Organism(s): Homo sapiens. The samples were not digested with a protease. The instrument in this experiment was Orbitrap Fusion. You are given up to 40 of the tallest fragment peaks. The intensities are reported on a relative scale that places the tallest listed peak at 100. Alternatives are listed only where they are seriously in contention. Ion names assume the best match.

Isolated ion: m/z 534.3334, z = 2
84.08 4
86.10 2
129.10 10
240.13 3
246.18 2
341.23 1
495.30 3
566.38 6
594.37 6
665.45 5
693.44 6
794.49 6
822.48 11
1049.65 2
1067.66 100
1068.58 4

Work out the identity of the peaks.
246.18 -> y2, 341.23 -> b3, 495.30 -> b5, 594.37 -> b6, 693.44 -> b7, 822.48 -> b8, 566.38 -> a6, 665.45 -> a7, 794.49 -> a8, 1067.66 -> parent, 84.08 -> imm. K-17, 86.10 -> imm. L/I

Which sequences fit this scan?
RAIPGVVEKV
Confidence in the match: firm

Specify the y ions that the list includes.
y2.